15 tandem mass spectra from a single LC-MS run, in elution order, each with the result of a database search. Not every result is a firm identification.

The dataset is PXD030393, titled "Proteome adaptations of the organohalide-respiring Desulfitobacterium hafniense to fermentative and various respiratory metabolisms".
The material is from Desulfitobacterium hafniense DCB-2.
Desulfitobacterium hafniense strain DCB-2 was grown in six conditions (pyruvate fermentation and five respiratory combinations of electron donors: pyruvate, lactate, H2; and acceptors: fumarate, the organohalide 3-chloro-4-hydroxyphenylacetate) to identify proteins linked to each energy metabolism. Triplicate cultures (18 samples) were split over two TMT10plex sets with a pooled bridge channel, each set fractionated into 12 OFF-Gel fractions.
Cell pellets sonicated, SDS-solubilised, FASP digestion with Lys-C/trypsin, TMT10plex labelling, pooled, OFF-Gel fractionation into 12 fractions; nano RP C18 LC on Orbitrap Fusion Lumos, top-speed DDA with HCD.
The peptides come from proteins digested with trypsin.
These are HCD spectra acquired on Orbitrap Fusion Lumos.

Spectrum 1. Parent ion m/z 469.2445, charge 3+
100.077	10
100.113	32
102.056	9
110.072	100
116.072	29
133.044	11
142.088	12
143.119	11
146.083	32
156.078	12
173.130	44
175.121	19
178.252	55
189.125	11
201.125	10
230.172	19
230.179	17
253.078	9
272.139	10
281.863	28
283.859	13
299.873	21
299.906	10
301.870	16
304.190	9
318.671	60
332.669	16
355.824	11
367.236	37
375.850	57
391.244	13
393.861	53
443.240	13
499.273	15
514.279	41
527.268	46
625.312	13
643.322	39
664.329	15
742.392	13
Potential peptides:
* [TMT6plex]-HC[Carbamidomethyl]HVEAGPNR, fairly confident
Elemental formula: C55[13C]4H93N20[15N]O17S | Error: +16.6 ppm | Neutral mass: 1404.712 Da
What each peak is: 110.072 = H immonium; 527.268 = b2; 514.279 = y5; 643.322 = y6; 367.236 = b1; 175.121 = y1; 230.172 = intact tag; 332.669 = b3++; 664.329 = b3; 499.273 = a2; 443.240 = y4; 742.392 = y7; 625.312 = y6-H2O; 133.044 = C(cam) immonium; 272.139 = y2-NH3; 102.056 = E immonium

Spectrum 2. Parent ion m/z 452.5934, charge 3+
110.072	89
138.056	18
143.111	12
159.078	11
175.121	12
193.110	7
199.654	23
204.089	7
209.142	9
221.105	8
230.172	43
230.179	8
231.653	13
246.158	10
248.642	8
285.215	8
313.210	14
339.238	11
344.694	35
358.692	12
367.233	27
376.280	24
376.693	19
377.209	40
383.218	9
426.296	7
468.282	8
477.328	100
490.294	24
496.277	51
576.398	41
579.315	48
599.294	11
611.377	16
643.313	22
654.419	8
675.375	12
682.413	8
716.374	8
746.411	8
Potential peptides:
* [TMT6plex]-HEM[Oxidation]HVTK[TMT6plex], confident
Elemental formula: C53[13C]8H100N14[15N]2O16S | Error: +11.1 ppm | Neutral mass: 1354.758 Da
What each peak is: 477.328 = y2; 110.072 = H immonium; 496.277 = b2; 579.315 = b3-CH4SO; 230.172 = intact tag; 576.398 = y3; 367.233 = b1; 376.280 = y1; 643.313 = b3; 339.238 = a1; 248.642 = b2++; 716.374 = b4-CH4SO; 468.282 = a2

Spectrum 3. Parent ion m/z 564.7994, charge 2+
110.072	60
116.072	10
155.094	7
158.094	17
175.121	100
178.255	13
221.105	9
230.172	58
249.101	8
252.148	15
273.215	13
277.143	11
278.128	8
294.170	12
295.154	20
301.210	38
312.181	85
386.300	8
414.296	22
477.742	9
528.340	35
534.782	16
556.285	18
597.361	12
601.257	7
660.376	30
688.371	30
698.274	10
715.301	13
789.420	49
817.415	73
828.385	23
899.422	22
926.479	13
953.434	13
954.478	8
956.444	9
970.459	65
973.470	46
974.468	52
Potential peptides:
* [TMT6plex]-ALNC[Carbamidomethyl]EHR, fairly confident
Elemental formula: C43[13C]4H78N15[15N]O14S | Error: +11.8 ppm | Neutral mass: 1127.584 Da
What each peak is: 175.121 = y1; 312.181 = y2; 817.415 = b5; 110.072 = H immonium; 230.172 = intact tag; 789.420 = a5; 301.210 = b1; 528.340 = b3; 660.376 = a4; 688.371 = b4; 828.385 = y6; 414.296 = b2; 295.154 = y2-NH3; 556.285 = p-NH3++; 158.094 = y1-NH3; 715.301 = y5; 273.215 = a1; 926.479 = a6; 294.170 = y2-H2O; 698.274 = y5-NH3; 477.742 = b6++; 386.300 = a2; 954.478 = b6; 601.257 = y4

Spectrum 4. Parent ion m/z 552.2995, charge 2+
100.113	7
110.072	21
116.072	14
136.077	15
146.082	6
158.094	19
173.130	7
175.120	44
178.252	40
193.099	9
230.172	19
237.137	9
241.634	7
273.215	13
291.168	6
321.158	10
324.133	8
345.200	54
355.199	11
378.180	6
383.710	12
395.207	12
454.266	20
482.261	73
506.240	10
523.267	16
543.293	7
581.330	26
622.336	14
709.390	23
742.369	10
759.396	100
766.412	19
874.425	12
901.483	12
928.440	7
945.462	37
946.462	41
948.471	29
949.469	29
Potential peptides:
* [TMT6plex]-DHVQGYR, confident
Elemental formula: C45[13C]4H75N14[15N]O14 | Error: +11.0 ppm | Neutral mass: 1102.584 Da
What each peak is: 759.396 = y6; 482.261 = b2; 345.200 = b1; 175.120 = y1; 581.330 = b3; 709.390 = b4; 110.072 = H immonium; 454.266 = a2; 230.172 = intact tag; 766.412 = b5; 158.094 = y1-NH3; 523.267 = y4; 136.077 = Y immonium; 622.336 = y5; 383.710 = b5++; 395.207 = y3; 355.199 = b4++; 321.158 = y2-NH3; 742.369 = y6-NH3; 506.240 = y4-NH3; 237.137 = internal-HV; 543.293 = p-H2O++; 378.180 = y3-NH3

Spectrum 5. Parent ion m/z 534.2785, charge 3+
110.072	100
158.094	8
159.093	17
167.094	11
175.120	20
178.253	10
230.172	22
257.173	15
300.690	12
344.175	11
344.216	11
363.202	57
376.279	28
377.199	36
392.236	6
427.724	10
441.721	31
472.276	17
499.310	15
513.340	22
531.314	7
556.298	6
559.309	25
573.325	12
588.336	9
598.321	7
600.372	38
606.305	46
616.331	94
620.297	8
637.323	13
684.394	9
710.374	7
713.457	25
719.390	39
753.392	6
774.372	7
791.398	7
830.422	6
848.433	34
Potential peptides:
* [TMT6plex]-NQSGHEIASSWR, confident
Elemental formula: C65[13C]4H106N21[15N]O22 | Error: +11.2 ppm | Neutral mass: 1599.814 Da
What each peak is: 110.072 = H immonium; 616.331 = b4; 606.305 = y5; 719.390 = y6; 377.199 = b5++; 848.433 = y7; 441.721 = b6++; 559.309 = b3; 230.172 = intact tag; 175.120 = y1; 159.093 = W immonium; 472.276 = b2; 344.175 = y2-NH3; 344.216 = b1; 588.336 = a4; 158.094 = y1-NH3; 620.297 = y11-H2O++; 531.314 = a3; 598.321 = b4-H2O; 830.422 = y7-H2O; 753.392 = b5

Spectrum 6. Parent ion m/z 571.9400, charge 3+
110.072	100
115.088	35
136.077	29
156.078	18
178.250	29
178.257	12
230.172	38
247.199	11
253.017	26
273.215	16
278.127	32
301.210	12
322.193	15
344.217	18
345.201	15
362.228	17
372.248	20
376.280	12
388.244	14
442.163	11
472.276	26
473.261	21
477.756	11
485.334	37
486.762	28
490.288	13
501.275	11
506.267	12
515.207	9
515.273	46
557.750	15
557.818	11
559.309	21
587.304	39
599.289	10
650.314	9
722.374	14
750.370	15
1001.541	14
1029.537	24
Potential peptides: none found
Neutral mass: 1712.798 Da

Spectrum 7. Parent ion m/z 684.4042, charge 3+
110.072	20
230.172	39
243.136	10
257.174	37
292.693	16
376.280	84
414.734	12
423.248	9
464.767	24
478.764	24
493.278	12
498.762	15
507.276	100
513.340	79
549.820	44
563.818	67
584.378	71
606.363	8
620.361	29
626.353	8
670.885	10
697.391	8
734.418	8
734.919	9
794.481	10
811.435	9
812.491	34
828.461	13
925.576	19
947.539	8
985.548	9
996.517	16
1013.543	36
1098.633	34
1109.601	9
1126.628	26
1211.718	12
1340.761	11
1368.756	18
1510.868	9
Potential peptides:
* [TMT6plex]-RQEANQGLIEVAHK[TMT6plex], confident
Elemental formula: C83[13C]8H153N25[15N]2O26 | Error: +10.6 ppm | Neutral mass: 2050.191 Da
What each peak is: 507.276 = b7++; 376.280 = y1; 513.340 = y2; 584.378 = y3; 563.818 = b8++; 230.172 = intact tag; 257.174 = y2++; 1013.543 = b7; 812.491 = y5; 1098.633 = a8; 620.361 = b9++; 1126.628 = b8; 478.764 = b6++; 110.072 = H immonium; 925.576 = y6; 1368.756 = b10; 292.693 = y3++; 996.517 = b7-NH3; 498.762 = b7-NH3++; 828.461 = b5; 414.734 = b5++; 1340.761 = a10; 243.136 = internal-IE; 794.481 = y5-H2O; 811.435 = b5-NH3; 734.919 = b11++ M+1; 985.548 = a7; 1109.601 = b8-NH3; 697.391 = b4-NH3; 734.418 = b11++; 626.353 = b3-NH3

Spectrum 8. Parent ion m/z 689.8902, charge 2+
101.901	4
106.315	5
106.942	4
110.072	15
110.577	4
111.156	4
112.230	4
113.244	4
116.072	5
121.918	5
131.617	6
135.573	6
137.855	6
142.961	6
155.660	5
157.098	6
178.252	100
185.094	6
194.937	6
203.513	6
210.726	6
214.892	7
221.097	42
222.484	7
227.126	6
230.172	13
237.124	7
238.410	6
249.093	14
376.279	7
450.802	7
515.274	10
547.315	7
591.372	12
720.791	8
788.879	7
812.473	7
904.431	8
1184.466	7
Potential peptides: no peptide assigned
Neutral mass: 1377.766 Da

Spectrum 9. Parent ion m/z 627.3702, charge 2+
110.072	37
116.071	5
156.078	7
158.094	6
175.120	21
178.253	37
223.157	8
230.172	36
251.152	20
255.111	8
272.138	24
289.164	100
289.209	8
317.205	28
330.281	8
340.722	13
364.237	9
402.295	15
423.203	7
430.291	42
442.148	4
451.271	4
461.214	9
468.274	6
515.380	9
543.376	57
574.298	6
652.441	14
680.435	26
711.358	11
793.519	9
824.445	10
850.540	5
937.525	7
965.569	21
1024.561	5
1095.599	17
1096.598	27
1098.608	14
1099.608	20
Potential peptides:
* [TMT6plex]-SILHIGDNR, confident
Elemental formula: C51[13C]4H93N16[15N]O16 | Error: +13.4 ppm | Neutral mass: 1252.726 Da
What each peak is: 289.164 = y2; 543.376 = b3; 430.291 = b2; 110.072 = H immonium; 230.172 = intact tag; 317.205 = b1; 680.435 = b4; 272.138 = y2-NH3; 965.569 = b7; 175.120 = y1; 251.152 = internal-LH; 402.295 = a2; 652.441 = a4; 340.722 = b4++; 711.358 = y6; 824.445 = y7; 461.214 = y4; 793.519 = b5; 515.380 = a3; 364.237 = internal-ILH; 289.209 = a1; 223.157 = internal-LH-CO; 937.525 = y8; 423.203 = internal-HIGD; 574.298 = y5; 158.094 = y1-NH3; 850.540 = b6

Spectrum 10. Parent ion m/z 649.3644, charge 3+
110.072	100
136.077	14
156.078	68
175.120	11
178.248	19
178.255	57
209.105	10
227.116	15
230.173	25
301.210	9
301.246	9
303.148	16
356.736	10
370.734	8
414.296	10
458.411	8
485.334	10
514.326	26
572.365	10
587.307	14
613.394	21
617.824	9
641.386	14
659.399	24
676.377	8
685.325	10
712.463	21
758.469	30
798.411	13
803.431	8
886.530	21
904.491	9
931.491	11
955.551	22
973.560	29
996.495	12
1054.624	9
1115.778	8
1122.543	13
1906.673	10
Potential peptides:
* [TMT6plex]-VGQVVLEGHLNHC[Carbamidomethyl]VR, fairly confident
Elemental formula: C81[13C]4H141N26[15N]O23S | Error: +10.0 ppm | Neutral mass: 1945.071 Da
What each peak is: 110.072 = H immonium; 514.326 = b3; 230.173 = intact tag; 613.394 = b4; 712.463 = b5; 798.411 = y6; 175.120 = y1; 685.325 = y5; 301.246 = a1

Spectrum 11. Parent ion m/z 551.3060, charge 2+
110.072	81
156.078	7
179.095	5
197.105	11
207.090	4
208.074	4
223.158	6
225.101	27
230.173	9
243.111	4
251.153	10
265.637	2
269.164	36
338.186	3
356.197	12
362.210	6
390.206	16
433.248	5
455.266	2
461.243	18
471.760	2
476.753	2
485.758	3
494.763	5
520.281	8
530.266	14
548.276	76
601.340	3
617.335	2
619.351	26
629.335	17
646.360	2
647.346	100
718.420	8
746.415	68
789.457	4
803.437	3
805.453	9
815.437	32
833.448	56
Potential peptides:
* [TMT6plex]-C[Carbamidomethyl]ASVVSHL, confident
Elemental formula: C44[13C]4H81N12[15N]O14S | Error: +11.2 ppm | Neutral mass: 1100.597 Da
What each peak is: 647.346 = b4; 110.072 = H immonium; 548.276 = b3; 746.415 = b5; 833.448 = b6; 269.164 = y2; 815.437 = b6-H2O; 225.101 = internal-SH; 619.351 = a4; 461.243 = b2; 629.335 = b4-H2O; 390.206 = b1; 530.266 = b3-H2O; 356.197 = y3; 197.105 = internal-SH-CO; 251.153 = y2-H2O; 805.453 = a6; 230.173 = intact tag; 520.281 = a3; 718.420 = a5; 362.210 = a1; 433.248 = a2; 207.090 = internal-SH-H2O; 338.186 = y3-H2O; 485.758 = b7++; 476.753 = b7-H2O++; 455.266 = y4

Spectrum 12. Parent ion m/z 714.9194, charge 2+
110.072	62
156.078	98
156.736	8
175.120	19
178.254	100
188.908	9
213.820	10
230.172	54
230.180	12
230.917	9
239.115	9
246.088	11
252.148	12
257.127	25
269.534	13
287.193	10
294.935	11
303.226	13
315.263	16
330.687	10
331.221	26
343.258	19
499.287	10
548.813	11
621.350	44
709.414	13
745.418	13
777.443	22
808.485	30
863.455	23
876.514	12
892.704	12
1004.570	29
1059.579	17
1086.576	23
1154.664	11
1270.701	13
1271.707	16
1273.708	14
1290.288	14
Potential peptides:
* [TMT6plex]-LYDVGVAGIHR, confident
Elemental formula: C62[13C]4H106N17[15N]O17 | Error: +10.8 ppm | Neutral mass: 1427.824 Da
What each peak is: 110.072 = H immonium; 230.172 = intact tag; 621.350 = b3; 808.485 = y8; 1004.570 = b8; 1086.576 = y10; 777.443 = b5; 343.258 = b1; 175.120 = y1; 315.263 = a1; 709.414 = y7; 876.514 = b6

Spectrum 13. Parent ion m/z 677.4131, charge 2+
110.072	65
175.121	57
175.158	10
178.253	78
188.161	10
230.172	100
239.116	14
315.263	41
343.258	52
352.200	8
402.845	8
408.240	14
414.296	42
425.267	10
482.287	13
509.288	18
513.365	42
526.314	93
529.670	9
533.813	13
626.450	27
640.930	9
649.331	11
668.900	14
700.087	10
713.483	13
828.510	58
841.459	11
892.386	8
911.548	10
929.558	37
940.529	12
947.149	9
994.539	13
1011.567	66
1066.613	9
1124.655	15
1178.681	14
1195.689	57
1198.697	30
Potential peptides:
* [TMT6plex]-IAVLSDTHLR, confident
Elemental formula: C57[13C]4H105N16[15N]O17 | Error: +10.2 ppm | Neutral mass: 1352.812 Da
What each peak is: 230.172 = intact tag; 526.314 = y4; 1011.567 = y9; 110.072 = H immonium; 828.510 = b6; 175.121 = y1; 343.258 = b1; 414.296 = b2; 513.365 = b3; 315.263 = a1; 929.558 = b7; 626.450 = b4; 509.288 = y4-NH3; 668.900 = p-NH3++; 408.240 = y3-NH3; 239.116 = internal-TH; 713.483 = b5; 994.539 = y9-NH3; 533.813 = b8++; 940.529 = y8; 841.459 = y7; 911.548 = b7-H2O; 425.267 = y3; 1066.613 = b8; 352.200 = internal-THL

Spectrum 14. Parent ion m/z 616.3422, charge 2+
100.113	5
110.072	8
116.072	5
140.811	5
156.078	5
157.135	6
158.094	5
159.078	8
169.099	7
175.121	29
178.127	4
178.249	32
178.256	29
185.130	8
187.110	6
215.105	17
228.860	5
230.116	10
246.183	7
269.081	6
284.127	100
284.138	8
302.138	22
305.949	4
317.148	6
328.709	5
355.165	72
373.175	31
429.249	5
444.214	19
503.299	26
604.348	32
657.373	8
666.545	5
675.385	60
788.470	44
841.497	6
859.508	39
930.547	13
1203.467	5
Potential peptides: none found
Neutral mass: 1230.670 Da

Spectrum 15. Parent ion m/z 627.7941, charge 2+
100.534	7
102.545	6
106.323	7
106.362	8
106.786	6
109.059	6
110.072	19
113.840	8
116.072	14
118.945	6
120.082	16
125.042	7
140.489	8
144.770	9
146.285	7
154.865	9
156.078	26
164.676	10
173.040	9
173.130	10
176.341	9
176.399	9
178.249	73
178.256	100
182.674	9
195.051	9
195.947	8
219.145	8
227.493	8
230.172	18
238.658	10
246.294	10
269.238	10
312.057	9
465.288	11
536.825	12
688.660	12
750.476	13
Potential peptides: unknown
Neutral mass: 1253.574 Da